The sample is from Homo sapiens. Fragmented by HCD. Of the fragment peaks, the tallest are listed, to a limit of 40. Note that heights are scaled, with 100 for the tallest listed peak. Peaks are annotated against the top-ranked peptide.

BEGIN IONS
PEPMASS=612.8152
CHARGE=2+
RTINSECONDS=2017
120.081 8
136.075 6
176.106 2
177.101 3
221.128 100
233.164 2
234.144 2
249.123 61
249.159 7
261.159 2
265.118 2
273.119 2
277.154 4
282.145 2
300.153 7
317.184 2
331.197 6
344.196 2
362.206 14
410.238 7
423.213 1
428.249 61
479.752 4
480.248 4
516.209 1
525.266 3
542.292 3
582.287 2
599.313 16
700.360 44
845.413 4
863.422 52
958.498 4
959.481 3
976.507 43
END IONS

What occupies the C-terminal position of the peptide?
The residue is lysine (K).

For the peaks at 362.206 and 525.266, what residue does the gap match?
Observed 163.060, residue mass 163.063, matched to tyrosine (Y).

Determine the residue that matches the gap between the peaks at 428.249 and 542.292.
The difference is 114.043, which corresponds to asparagine (N), residue mass 114.043.

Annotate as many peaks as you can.
234.144 -> y2+ +SK, 331.197 -> y3+ +P, 428.249 -> y4+ +P, 542.292 -> y5+ +N, 599.313 -> y6+ +G, 700.360 -> y7+ +T, 863.422 -> y8+ +Y, 976.507 -> y9+ +L, 249.123 -> b2+ +TF, 362.206 -> b3+ +L, 525.266 -> b4+ +Y, 410.238 -> y4-H2O+, 582.287 -> y6-NH3+, 845.413 -> y8-H2O+, 423.213 -> y8-H2O++, 958.498 -> y9-H2O+, 959.481 -> y9-NH3+, 479.752 -> y9-H2O++, 480.248 -> y9-NH3++, 344.196 -> b3-H2O+, 221.128 -> a2+, 233.164 -> int. FL-CO, 249.159 -> int. LY-CO, 261.159 -> int. FL, 265.118 -> int. YT, 273.119 -> int. TGN, 277.154 -> int. LY, 282.145 -> int. PPS, 120.081 -> immonium F, 136.075 -> immonium Y

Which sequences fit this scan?
TFLYTGNPPSK, probability 99%

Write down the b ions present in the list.
b2, b3 and b4.

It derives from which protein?
5'-nucleotidase (NT5E, P21589), residues 246 to 256.

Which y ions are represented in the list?
y2, y3, y4, y5, y6, y7, y8 and y9.